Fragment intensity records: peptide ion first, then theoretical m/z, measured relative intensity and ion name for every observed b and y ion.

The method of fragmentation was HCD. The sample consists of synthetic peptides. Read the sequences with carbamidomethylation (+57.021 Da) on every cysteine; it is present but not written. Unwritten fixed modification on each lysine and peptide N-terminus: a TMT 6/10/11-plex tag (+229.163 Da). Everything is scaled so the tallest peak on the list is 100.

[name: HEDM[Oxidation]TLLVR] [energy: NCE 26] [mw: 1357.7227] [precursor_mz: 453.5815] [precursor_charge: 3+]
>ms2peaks
m/z 175.119 (I 36.2) = y(1)
m/z 184.118 (I 9.6) = b(1)^2
m/z 248.639 (I 9.6) = b(2)^2
m/z 250.681 (I 2.1) = y(4)^2
m/z 274.187 (I 22.3) = y(2)
m/z 306.153 (I 100.0) = b(3)^2
m/z 367.229 (I 38.3) = b(1)
m/z 379.671 (I 33.0) = b(4)^2
m/z 387.271 (I 71.3) = y(3)
m/z 430.195 (I 8.5) = b(5)^2
m/z 432.236 (I 9.6) = y(7)^2
//

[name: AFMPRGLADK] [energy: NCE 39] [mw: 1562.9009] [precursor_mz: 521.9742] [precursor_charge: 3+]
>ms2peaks
m/z 301.207 (I 45.0) = b(1)
m/z 366.726 (I 1.0) = y(5)^2
m/z 376.276 (I 100.0) = y(1)
m/z 416.739 (I 20.0) = b(5)^2
m/z 445.249 (I 5.0) = b(6)^2
m/z 448.276 (I 98.0) = b(2)
m/z 491.303 (I 40.0) = y(2)
m/z 493.303 (I 14.0) = y(7)^2
m/z 501.791 (I 3.0) = b(7)^2
m/z 537.310 (I 6.0) = b(8)^2
m/z 558.823 (I 16.0) = y(8)^2
m/z 562.340 (I 57.0) = y(3)
m/z 579.316 (I 96.0) = b(3)
m/z 594.823 (I 58.0) = b(9)^2
m/z 632.358 (I 18.0) = y(9)^2
m/z 676.369 (I 2.0) = b(4)
m/z 732.445 (I 43.0) = y(5)
m/z 832.470 (I 1.0) = b(5)
m/z 1116.640 (I 1.0) = y(8)
//

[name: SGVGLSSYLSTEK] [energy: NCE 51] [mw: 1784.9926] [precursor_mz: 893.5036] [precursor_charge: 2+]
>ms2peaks
m/z 317.202 (I 66.0) = b(1)
m/z 374.224 (I 100.0) = b(2)
m/z 376.276 (I 29.0) = y(1)
m/z 473.292 (I 52.0) = b(3)
m/z 505.318 (I 8.0) = y(2)
m/z 530.314 (I 81.0) = b(4)
m/z 606.366 (I 3.0) = y(3)
m/z 643.398 (I 25.0) = b(5)
m/z 693.398 (I 4.0) = y(4)
m/z 730.430 (I 19.0) = b(6)
m/z 806.482 (I 1.0) = y(5)
m/z 817.462 (I 8.0) = b(7)
m/z 980.525 (I 1.0) = b(8)
//

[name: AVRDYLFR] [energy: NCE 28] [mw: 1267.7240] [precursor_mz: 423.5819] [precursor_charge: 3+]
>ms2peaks
m/z 175.119 (I 62.5) = y(1)
m/z 278.692 (I 37.5) = b(3)^2
m/z 301.207 (I 25.0) = b(1)
m/z 322.187 (I 62.5) = y(2)
m/z 336.206 (I 100.0) = b(4)^2
m/z 400.276 (I 37.5) = b(2)
m/z 417.737 (I 37.5) = b(5)^2
m/z 435.271 (I 62.5) = y(3)
m/z 474.279 (I 100.0) = b(6)^2
m/z 547.813 (I 100.0) = b(7)^2
m/z 598.335 (I 75.0) = y(4)
m/z 713.362 (I 25.0) = y(5)
//

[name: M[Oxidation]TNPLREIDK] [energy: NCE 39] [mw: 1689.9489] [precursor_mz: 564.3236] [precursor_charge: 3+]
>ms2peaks
m/z 376.276 (I 64.0) = y(1)
m/z 377.206 (I 3.0) = b(1)
m/z 445.269 (I 3.0) = y(5)^2
m/z 478.253 (I 2.0) = b(2)
m/z 479.771 (I 3.0) = b(6)^2
m/z 491.303 (I 35.0) = y(2)
m/z 501.811 (I 2.0) = y(6)^2
m/z 544.292 (I 1.0) = b(7)^2
m/z 550.337 (I 16.0) = y(7)^2
m/z 592.296 (I 20.0) = b(3)
m/z 604.387 (I 19.0) = y(3)
m/z 607.359 (I 100.0) = y(8)^2
m/z 657.883 (I 27.0) = y(9)^2
m/z 733.429 (I 23.0) = y(4)
m/z 802.433 (I 2.0) = b(5)
m/z 1315.688 (I 2.0) = b(9)
//

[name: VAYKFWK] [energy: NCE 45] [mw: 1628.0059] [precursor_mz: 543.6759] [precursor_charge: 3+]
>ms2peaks
m/z 329.239 (I 80.0) = b(1)
m/z 376.276 (I 100.0) = y(1)
m/z 400.276 (I 76.0) = b(2)
m/z 460.802 (I 16.0) = b(4)^2
m/z 533.844 (I 9.0) = y(4)^2
m/z 534.336 (I 12.0) = b(5)^2
m/z 562.355 (I 73.0) = y(2)
m/z 563.339 (I 55.0) = b(3)
m/z 615.376 (I 10.0) = y(5)^2
m/z 627.376 (I 3.0) = b(6)^2
m/z 650.895 (I 11.0) = y(6)^2
m/z 709.423 (I 72.0) = y(3)
//

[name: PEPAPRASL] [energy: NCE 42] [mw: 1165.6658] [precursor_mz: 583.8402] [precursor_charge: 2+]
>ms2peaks
m/z 132.102 (I 9.0) = y(1)
m/z 219.134 (I 13.0) = y(2)
m/z 327.223 (I 2.0) = b(1)
m/z 439.258 (I 27.0) = b(6)^2
m/z 456.266 (I 70.0) = b(2)
m/z 474.777 (I 2.0) = b(7)^2
m/z 518.293 (I 8.0) = b(8)^2
m/z 543.325 (I 16.0) = y(5)
m/z 553.318 (I 11.0) = b(3)
m/z 614.362 (I 4.0) = y(6)
m/z 624.355 (I 74.0) = b(4)
m/z 711.415 (I 100.0) = y(7)
m/z 721.408 (I 2.0) = b(5)
m/z 840.457 (I 5.0) = y(8)
//